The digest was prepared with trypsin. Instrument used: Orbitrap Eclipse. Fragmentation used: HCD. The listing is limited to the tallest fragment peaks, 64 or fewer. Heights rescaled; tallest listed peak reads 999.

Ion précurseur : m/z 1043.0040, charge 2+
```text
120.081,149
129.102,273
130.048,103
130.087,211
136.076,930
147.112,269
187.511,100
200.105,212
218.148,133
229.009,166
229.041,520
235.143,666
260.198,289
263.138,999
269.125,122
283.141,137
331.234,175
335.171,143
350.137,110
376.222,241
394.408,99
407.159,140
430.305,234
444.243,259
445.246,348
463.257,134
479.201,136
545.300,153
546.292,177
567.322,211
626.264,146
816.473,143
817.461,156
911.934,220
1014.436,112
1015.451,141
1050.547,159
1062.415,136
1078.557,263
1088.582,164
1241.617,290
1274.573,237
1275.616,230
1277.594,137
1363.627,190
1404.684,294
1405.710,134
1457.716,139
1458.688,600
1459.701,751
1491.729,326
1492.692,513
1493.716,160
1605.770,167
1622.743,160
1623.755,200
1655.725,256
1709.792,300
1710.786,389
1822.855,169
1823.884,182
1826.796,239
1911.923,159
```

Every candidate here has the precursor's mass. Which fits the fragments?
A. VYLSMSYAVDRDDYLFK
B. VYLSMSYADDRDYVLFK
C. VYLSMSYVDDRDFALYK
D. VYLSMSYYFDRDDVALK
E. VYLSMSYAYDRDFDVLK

Answer: D, VYLSMSYYFDRDDVALK. Per candidate, the matched b and y ions number 11 for A, 11 for B, 11 for C, 17 for D and 12 for E.

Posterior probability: 0.99
Assignments: 120.081 = F immonium; 129.102 = y1-18; 130.087 = y1-17; 136.076 = Y immonium; 147.112 = y1; 235.143 = a2; 260.198 = y2; 263.138 = b2; 331.234 = y3; 376.222 = b3; 430.305 = y4; 445.246 = b4-18; 463.257 = b4; 816.473 = y7; 911.934 = y15^2; 1078.557 = y9; 1241.617 = y10; 1404.684 = y11; 1491.729 = y12; 1622.743 = y13; 1623.755 = y13 13C; 1655.725 = b13; 1709.792 = y14; 1710.786 = y14 13C; 1822.855 = y15